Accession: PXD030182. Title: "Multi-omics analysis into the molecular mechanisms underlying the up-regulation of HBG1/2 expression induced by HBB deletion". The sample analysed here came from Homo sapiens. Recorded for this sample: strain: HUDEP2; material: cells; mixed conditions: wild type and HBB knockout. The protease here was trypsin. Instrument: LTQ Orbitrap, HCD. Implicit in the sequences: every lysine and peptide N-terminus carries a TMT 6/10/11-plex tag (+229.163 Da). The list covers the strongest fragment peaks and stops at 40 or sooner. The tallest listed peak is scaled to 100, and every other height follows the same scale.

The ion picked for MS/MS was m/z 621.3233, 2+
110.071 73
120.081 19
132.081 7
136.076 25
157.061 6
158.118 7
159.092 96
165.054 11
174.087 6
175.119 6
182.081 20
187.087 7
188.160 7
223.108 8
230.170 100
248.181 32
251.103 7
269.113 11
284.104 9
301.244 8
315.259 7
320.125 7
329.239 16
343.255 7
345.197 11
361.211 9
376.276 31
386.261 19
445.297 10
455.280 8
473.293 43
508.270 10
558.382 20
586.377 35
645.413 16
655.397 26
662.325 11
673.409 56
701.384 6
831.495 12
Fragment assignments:
mz,ion
136.076,Imm-Y
159.092,Imm-W
182.081,y1
230.170,cleaved tag
251.103,y2-H2O
269.113,y2
301.244,a1
329.239,b1
386.261,b2
445.297,a3
455.280,b3-H2O
473.293,b3
558.382,a4
586.377,b4
645.413,a5
655.397,b5-H2O
673.409,b5
Suggested sequence: VGSLSWNSY
Chance of being right: 99%
PTMs: only the fixed ones
Share of listed intensity explained: 63%
Backbone bonds with an ion: 7 of 8
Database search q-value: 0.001
Species: Homo sapiens
Neutral mass: 1240.632 Da